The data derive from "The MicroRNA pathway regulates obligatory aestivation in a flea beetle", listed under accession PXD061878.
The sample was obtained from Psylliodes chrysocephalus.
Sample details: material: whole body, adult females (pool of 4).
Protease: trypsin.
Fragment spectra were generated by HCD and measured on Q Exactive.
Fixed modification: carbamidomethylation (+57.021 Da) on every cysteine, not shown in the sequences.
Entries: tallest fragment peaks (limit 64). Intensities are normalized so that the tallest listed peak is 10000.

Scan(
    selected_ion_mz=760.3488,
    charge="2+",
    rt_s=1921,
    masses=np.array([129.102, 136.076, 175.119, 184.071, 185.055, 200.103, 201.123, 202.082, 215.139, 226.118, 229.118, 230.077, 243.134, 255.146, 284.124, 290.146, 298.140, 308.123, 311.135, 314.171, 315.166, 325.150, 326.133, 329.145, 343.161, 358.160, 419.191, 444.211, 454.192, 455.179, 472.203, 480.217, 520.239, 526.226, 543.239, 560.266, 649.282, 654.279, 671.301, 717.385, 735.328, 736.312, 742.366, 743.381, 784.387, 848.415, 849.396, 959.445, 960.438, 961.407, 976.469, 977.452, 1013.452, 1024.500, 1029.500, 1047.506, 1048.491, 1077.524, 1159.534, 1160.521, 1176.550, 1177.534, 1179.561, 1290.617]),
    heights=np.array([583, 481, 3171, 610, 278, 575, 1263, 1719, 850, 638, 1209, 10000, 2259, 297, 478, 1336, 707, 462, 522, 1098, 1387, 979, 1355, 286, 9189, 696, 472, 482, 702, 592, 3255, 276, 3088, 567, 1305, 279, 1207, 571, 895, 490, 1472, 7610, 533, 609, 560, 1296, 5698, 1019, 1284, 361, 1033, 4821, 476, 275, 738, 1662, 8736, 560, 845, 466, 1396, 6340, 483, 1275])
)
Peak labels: 175.12 y(1), 200.10 internal AQ, 201.12 internal LS, 202.08 a(2), 215.14 internal LE-CO, 229.12 internal DL, 230.08 b(2), 243.13 internal LE, 290.15 y(2), 311.14 internal EAQ-H2O, 314.17 internal LEA, 315.17 a(3), 325.15 b(3)-H2O, 326.13 b(3)-NH3, 329.15 internal EAQ, 343.16 b(3), 358.16 internal DLE, 419.19 y(3), 444.21 a(4), 454.19 b(4)-H2O, 455.18 b(4)-NH3, 472.20 b(4), 520.24 y(4), 543.24 b(5), 649.28 y(5), 654.28 b(6)-NH3, 671.30 b(6), 736.31 y(6), 784.39 b(7), 849.40 y(7), 959.45 y(8)-H2O, 960.44 y(8)-NH3, 977.45 y(8), 1048.49 y(9), 1159.53 y(10)-H2O, 1160.52 y(10)-NH3, 1177.53 y(10), 1290.62 y(11)
Match: NDLEAQLSETQ(+0.98)DR
Assignment confidence: 0.99
Monoisotopic mass: 1518.6798 Da; Matched intensity: 84%; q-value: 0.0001; Protein match: Myosin heavy chain, muscle (PSYICH_LOCUS1747, A0A9P0CBR1); Species: Psylliodes chrysocephalus; Observed mass: 1518.683 Da; Order not shown by the fragments: N1-D2